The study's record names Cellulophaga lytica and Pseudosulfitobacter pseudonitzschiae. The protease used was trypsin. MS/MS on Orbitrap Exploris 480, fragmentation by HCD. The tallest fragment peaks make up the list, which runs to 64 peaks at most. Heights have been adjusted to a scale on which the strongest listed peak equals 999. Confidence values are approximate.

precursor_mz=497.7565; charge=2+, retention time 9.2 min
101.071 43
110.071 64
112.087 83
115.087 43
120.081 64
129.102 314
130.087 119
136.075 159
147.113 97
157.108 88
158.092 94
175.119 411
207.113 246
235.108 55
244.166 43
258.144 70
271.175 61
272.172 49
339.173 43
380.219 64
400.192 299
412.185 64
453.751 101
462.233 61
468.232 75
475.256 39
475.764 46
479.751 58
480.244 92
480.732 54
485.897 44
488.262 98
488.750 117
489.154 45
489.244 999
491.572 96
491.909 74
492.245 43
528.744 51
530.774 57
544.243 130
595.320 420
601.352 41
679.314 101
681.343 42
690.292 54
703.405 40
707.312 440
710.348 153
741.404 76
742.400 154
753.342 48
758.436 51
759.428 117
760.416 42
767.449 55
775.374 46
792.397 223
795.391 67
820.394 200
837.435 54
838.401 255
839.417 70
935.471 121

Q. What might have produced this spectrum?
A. RQDGSYIR
Match probability: 0.99

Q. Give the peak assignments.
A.
| m/z | ion |
|---|---|
| 175.119 | y1 |
| 595.320 | y5 |
| 710.348 | y6 |
| 838.401 | y7 |
| 400.192 | b3 |
| 544.243 | b5 |
| 707.312 | b6 |
| 820.394 | b7 |
| 157.108 | y1-H2O |
| 158.092 | y1-NH3 |
| 271.175 | y2-NH3 |
| 690.292 | b6-NH3 |
| 679.314 | a6 |
| 792.397 | a7 |
| 488.750 | precursor-H2O++ |
| 489.244 | precursor-NH3++ |
| 101.071 | imm. Q |
| 112.087 | imm. R-NH3 |
| 136.075 | imm. Y |